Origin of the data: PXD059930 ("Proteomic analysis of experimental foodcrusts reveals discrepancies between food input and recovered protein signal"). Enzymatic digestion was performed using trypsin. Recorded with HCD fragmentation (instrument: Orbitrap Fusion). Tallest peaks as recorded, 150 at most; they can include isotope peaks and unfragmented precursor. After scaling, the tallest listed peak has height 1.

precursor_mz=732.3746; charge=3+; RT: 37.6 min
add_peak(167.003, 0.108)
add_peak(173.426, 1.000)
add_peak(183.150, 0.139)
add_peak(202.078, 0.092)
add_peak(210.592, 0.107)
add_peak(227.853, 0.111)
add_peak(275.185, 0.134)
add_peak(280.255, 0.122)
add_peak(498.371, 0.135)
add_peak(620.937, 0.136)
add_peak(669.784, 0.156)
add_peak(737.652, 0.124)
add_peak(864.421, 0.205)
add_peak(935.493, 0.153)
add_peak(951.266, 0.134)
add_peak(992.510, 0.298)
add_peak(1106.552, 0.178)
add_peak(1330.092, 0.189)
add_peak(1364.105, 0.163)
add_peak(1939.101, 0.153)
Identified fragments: 864.421: y7; 1106.552: y9; 935.493: b9; 992.510: b10
Candidate peptides:
  VIGRPDAPEGPLEFDDIQAR, 60%
  anything else, 40%
Precursor neutral mass: 2194.102 Da